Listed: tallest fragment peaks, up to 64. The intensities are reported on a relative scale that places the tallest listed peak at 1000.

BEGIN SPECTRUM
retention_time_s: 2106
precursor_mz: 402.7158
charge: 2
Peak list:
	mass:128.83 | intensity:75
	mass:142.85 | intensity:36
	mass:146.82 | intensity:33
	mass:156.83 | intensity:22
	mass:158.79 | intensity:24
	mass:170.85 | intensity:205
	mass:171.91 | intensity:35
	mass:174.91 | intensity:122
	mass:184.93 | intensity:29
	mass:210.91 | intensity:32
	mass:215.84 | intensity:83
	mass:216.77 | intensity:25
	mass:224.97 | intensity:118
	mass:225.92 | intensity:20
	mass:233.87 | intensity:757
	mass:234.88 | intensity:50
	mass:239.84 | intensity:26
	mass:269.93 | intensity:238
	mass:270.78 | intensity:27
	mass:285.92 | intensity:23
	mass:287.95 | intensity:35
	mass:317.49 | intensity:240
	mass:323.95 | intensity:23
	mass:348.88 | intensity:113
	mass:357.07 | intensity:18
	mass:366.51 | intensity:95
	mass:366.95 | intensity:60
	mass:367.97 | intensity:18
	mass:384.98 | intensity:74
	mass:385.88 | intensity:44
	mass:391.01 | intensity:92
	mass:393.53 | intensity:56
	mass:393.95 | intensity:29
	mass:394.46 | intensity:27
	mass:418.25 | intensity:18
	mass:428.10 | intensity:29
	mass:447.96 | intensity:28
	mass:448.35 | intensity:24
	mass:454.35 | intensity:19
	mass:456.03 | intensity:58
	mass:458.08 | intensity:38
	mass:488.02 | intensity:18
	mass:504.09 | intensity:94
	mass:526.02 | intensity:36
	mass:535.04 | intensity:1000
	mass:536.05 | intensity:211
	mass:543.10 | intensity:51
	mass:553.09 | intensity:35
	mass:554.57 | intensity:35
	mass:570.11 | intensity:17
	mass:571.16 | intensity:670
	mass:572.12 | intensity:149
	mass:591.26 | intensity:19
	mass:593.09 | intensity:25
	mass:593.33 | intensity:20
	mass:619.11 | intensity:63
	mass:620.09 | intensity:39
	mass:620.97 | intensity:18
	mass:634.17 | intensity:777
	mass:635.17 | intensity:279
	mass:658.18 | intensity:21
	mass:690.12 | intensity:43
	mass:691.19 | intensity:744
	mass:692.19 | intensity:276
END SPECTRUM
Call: LGVWDSK (0.99)
Mods: none
Molecular formula: C37H57N9O11
Calculated monoisotopic mass: 803.4178 Da
Share of listed intensity explained: 77%
From protein: ABC transporter substrate-binding protein (HLI17_07760, A0A7Y2R2L1)
Neutral mass: 803.417 Da
Annotation: 146.82 -> y1; 233.87 -> y2; 348.88 -> y3; 535.04 -> y4; 634.17 -> y5; 317.49 -> y5 2+; 691.19 -> y6; 170.85 -> b2; 269.93 -> b3; 456.03 -> b4; 571.16 -> b5; 658.18 -> b6; 215.84 -> y2-H2O; 553.09 -> b5-H2O; 142.85 -> a2; 158.79 -> imm W; 536.05 -> y4 13C; 572.12 -> b5 13C; 635.17 -> y5 13C; 692.19 -> y6 13C

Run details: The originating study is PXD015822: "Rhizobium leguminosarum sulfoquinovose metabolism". The sample analysed here came from Rhizobium cf. leguminosarum. Cleaved with trypsin. Acquisition details: instrument LTQ Orbitrap Elite, fragmentation CID. Fragment tolerance: 0.5 m/z.